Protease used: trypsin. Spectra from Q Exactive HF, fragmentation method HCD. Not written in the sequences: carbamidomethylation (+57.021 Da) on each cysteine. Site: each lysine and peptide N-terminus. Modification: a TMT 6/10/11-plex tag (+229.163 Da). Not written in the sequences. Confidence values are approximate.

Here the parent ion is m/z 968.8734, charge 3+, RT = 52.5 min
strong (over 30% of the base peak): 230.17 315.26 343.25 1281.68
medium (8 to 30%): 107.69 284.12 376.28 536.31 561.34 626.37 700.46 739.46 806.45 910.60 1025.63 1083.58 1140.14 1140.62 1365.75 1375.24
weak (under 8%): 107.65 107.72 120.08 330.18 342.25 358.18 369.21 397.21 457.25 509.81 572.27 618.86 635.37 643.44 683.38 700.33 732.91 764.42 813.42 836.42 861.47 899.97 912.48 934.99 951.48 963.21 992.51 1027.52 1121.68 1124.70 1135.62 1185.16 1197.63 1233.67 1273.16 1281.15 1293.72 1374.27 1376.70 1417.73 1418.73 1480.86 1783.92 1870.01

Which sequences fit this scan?
IPADLPSIAADFVEDKEVCK - 99%

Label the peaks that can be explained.
376.28 y1, 536.31 y2, 635.37 y3, 764.42 y4, 1121.68 y5, 561.34 y5^2+, 618.86 y6^2+, 1365.75 y7, 683.38 y7^2+, 732.91 y8^2+, 806.45 y9^2+, 934.99 y12^2+, 1083.58 y15^2+, 1140.14 y16^2+, 1197.63 y17^2+, 1281.68 y19^2+, 343.25 b1, 626.37 b4, 739.46 b5, 1293.72 b11, 1783.92 b15, 1135.62 b17^2+, 1185.16 b18^2+, 1273.16 y19-17^2+, 315.26 a1, 963.21 parent-17^3+, 284.12 internal PAD, 369.21 internal PSIA, 397.21 internal PADL, 120.08 imm F, 230.17 tag ion

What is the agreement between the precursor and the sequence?
Calculated m/z 968.8714 implies an error of +2.1 ppm.